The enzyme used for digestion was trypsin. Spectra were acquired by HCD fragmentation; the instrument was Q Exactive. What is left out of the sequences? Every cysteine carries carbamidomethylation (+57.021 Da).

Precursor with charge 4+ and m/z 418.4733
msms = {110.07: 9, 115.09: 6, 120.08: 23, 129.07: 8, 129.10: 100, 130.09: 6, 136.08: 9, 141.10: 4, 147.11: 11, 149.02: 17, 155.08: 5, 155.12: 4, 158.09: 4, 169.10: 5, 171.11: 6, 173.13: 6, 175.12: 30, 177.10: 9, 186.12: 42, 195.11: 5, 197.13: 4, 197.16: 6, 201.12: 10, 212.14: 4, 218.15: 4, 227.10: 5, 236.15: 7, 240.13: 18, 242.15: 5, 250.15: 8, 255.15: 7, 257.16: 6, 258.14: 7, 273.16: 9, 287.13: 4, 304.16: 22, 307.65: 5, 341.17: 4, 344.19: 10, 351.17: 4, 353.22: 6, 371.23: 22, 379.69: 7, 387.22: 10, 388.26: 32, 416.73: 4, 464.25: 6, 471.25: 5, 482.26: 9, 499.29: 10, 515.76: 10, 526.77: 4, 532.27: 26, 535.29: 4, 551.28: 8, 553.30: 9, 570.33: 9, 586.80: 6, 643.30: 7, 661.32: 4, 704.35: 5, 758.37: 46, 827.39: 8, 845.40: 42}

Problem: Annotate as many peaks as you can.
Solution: 175.12 [y1], 304.16 [y2], 532.27 [y4], 661.32 [y5], 758.37 [y6], 379.69 [y6^2+], 845.40 [y7], 515.76 [y9^2+], 551.28 [y10^2+], 586.80 [y11^2+], 258.14 [b2], 371.23 [b3], 499.29 [b4], 250.15 [b4^2+], 570.33 [b5], 158.09 [y1-NH3], 287.13 [y2-NH3], 643.30 [y5-H2O], 827.39 [y7-H2O], 240.13 [b2-H2O], 353.22 [b3-H2O], 482.26 [b4-NH3], 553.30 [b5-NH3], 129.07 [internal AG], 186.12 [internal GK], 227.10 [internal PE], 242.15 [internal LQ], 255.15 [internal GKS-H2O], 257.16 [internal AGK], 273.16 [internal GKS], 344.19 [internal AGKS]

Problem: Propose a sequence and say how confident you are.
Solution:
1. KELQAAGKSPEDLER (99%)